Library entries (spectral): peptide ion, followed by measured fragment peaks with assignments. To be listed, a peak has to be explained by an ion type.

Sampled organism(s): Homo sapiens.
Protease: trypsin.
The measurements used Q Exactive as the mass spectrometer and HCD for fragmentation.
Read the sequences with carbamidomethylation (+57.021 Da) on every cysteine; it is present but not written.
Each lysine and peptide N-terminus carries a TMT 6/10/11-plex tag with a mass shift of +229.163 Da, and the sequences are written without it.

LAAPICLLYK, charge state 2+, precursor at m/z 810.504
230.171	100	intact tag
315.260	12	a1
343.255	25	b1
371.175	5	int PIC
376.276	37	y1
414.293	29	b2
484.263	5	int PICL
485.329	23	b3
539.341	14	y2
652.422	8	y3
855.504	7	b6
925.542	5	y5
1135.677	14	y7
ID confidence: secure

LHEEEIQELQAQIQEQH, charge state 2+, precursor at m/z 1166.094
101.072	22	imm Q
110.072	66	imm H
156.077	100	y1
230.171	78	intact tag
242.150	23	int IQ
258.109	21	int QE
266.125	23	y2-H2O
267.109	41	y2-NH3
315.261	20	a1
343.255	34	b1
395.167	28	y3-H2O
413.179	18	y3
480.318	27	b2
523.227	19	y4-H2O
524.211	36	y4-NH3
541.236	19	y4
609.359	28	b3
619.320	68	b8²⁺
675.860	22	b9²⁺
738.401	36	b4
739.885	21	b10²⁺
775.412	19	b11²⁺
839.439	24	b12²⁺
867.442	73	b5
980.526	55	b6
1108.587	46	b7
1237.627	68	b8
1350.720	42	b9
1478.773	29	b10
ID confidence: secure

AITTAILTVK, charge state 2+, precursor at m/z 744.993
230.171	100	intact tag
273.213	7	a1
301.208	19	b1
376.276	29	y1
414.292	12	b2
475.343	7	y2
515.342	6	b3
616.390	6	b4
687.423	14	b5
689.481	7	y4
800.510	12	b6
913.593	5	b7
ID confidence: secure